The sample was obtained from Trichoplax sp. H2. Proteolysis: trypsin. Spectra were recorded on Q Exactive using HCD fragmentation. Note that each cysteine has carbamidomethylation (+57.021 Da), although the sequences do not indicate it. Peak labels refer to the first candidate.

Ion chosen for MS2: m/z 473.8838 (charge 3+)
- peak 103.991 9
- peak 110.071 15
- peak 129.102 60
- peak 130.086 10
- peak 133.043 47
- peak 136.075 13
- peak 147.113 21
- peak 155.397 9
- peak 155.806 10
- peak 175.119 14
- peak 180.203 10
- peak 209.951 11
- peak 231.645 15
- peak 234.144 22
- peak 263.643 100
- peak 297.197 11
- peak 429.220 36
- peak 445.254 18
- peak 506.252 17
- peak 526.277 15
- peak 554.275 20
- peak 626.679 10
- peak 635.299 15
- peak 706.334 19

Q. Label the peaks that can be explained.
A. {"y1 +K": 147.113, "y2 +S": 234.144, "y5 +NSA": 506.252, "y6 +E": 635.299, "y7 +A": 706.334, "b5": 554.275, "y1-H2O": 129.102, "y1-NH3": 130.086, "a5": 526.277, "Imm-H": 110.071, "Imm-C(cam)": 133.043}

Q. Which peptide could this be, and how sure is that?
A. IHM[Oxidation]GVCAENSASK 0.99

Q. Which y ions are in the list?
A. y1, y2, y5, y6 and y7.

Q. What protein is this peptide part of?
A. acetyl-CoA C-acetyltransferase (TRIADDRAFT_60963, B3S9M7, Trichoplax adhaerens), residues 179 to 191.

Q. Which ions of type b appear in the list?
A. b5.